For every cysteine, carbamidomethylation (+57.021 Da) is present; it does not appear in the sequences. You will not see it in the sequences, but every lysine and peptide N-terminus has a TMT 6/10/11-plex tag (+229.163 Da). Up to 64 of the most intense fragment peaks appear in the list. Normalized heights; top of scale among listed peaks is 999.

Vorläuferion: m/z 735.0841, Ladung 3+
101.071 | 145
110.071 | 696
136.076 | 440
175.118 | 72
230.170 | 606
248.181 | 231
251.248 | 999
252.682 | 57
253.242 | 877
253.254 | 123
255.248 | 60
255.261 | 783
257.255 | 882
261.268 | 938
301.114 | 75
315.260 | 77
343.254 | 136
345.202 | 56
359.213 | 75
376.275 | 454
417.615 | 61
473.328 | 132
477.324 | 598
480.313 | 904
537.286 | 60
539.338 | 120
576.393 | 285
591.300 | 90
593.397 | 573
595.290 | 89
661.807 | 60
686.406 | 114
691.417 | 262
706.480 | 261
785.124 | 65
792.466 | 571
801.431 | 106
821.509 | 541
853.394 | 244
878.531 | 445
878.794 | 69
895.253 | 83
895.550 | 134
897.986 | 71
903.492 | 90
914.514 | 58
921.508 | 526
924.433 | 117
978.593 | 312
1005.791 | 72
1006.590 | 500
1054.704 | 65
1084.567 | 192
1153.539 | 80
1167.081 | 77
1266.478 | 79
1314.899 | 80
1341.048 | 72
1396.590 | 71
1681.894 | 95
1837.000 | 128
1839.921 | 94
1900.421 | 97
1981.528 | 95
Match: IHLLDGQLYETDVTK
Reliability: 99%
Modified residues: only the fixed ones
Theoretical neutral mass: 2202.2302 Da
Precursor mass error: +0.1 ppm
Organism: Mytilus galloprovincialis
Observed mass: 2202.230 Da
Residues whose order the peaks leave open: none
Fragment ions: 376.28: y1, 477.32: y2, 576.39: y3, 691.42: y4, 792.47: y5, 921.51: y6, 1084.57: y7, 343.25: b1, 480.31: b2, 593.40: b3, 706.48: b4, 821.51: b5, 878.53: b6, 1006.59: b7, 903.49: y6-H2O, 315.26: a1, 978.59: a7, 301.11: DGQ internal, 101.07: Q immonium, 110.07: H immonium, 136.08: Y immonium, 230.17: tag ion

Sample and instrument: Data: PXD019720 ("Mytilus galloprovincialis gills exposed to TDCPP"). Source species: Mytilus galloprovincialis. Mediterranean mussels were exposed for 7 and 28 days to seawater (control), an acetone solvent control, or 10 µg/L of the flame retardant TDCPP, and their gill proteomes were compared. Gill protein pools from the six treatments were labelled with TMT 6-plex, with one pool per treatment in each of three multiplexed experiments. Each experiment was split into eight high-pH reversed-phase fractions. The sample: run type: fraction series; material: gills; mixed conditions: control, solvent control (acetone) and TDCPP 10 µg/L at 7 and 28 days; extract: high pH reversed-phase peptide fraction; fraction: fraction 6. Cleaved with trypsin. Recorded on LTQ Orbitrap Elite.